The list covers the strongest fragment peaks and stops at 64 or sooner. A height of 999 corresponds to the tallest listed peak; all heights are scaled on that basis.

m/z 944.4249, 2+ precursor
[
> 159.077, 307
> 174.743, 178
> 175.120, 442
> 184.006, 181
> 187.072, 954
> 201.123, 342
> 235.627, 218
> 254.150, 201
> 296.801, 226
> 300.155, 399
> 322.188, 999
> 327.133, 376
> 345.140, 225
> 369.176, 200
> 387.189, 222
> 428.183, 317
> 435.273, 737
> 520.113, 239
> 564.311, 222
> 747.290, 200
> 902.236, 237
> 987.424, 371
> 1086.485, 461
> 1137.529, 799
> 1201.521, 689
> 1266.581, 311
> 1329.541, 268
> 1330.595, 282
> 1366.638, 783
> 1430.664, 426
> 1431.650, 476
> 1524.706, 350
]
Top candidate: GEISATQDVM(ox)M(ox)EEIFR
Posterior probability: 99%
Mods: oxidation on M10 and oxidation on M11
Formula: C78H126N20O30S2
Calculated monoisotopic mass: 1886.8390 Da
Mass error: -2.0 ppm
Explained intensity: 67%
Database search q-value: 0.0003
Neutral mass: 1886.835 Da
Residues the ladder does not order: G1-E2, A5-Q7, M10-E12
Assignments:
[
> 159.077, 307 a2
> 174.743, 178 none
> 175.120, 442 y1
> 184.006, 181 none
> 187.072, 954 b2
> 201.123, 342 internal IS
> 235.627, 218 none
> 254.150, 201 none
> 296.801, 226 none
> 300.155, 399 b3
> 322.188, 999 y2
> 327.133, 376 none
> 345.140, 225 internal TQD
> 369.176, 200 b4-H2O
> 387.189, 222 b4
> 428.183, 317 none
> 435.273, 737 y3
> 520.113, 239 none
> 564.311, 222 y4
> 747.290, 200 none
> 902.236, 237 none
> 987.424, 371 y7
> 1086.485, 461 y8
> 1137.529, 799 y9-CH4SO
> 1201.521, 689 y9
> 1266.581, 311 none
> 1329.541, 268 none
> 1330.595, 282 none
> 1366.638, 783 y11-CH4SO
> 1430.664, 426 none
> 1431.650, 476 none
> 1524.706, 350 y13-CH4SO
]

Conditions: The proteins had been digested by trypsin. The spectra were recorded on Q Exactive.